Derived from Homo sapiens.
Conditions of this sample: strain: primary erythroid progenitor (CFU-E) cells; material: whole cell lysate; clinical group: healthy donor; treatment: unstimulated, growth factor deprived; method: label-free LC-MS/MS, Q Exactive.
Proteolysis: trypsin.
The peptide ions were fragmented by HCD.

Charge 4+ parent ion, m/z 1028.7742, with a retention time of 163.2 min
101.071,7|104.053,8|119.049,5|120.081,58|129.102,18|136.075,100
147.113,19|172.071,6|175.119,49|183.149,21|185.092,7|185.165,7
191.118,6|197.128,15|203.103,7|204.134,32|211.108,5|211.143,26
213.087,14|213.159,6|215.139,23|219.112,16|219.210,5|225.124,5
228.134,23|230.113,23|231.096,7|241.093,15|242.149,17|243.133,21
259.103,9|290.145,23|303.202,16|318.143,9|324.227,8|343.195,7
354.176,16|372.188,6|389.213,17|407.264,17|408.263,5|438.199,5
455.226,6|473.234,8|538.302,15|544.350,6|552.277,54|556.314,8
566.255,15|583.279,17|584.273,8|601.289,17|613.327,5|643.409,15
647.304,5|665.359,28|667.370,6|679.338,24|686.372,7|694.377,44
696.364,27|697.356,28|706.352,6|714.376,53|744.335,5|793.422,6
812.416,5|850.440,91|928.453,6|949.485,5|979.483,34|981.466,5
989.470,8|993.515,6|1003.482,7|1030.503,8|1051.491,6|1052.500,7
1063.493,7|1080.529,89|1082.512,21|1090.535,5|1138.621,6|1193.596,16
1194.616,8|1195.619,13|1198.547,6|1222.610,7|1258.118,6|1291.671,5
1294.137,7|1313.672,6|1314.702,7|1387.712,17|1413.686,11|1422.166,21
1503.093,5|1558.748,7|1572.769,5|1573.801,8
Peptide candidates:
  NGSITQIPILTMPNDDITHPIPDLTGYITEGQIYVDR picked at isotope +1 (80%)
  NGSITQIPILTMPN(deam)DDITHPIPDLTGYITEGQIYVDR (5%)
The extra dalton could be deamidation or an isotope peak.
What each peak is for the first candidate: 101.071: imm Q, 104.053: imm M, 136.075: imm Y, 172.071: b2, 175.119: y1, 183.149: IP-28 internal, 185.092: PD-28 internal, 197.128: IT-18 internal, 203.103: TE-28 internal, 211.143: IP internal, 213.087: PD internal, 215.139: IT internal, 230.113: TQ internal, 231.096: TE internal, 241.093: b3-18, 242.149: QI internal, 259.103: b3, 290.145: y2, 324.227: IPI internal, 343.195: ITQ internal, 354.176: b4-18, 372.188: b4, 389.213: y3, 455.226: b5-18, 473.234: b5, 552.277: y4, 556.314: PILTM internal, 583.279: b6-18, 601.289: b6, 647.304: PDLTGY internal, 665.359: y5, 696.364: b7-18, 697.356: b7-17, 714.376: b7, 793.422: y6, 850.440: y7, 979.483: y8, 1063.493: y9-17, 1080.529: y9, 1413.686: y12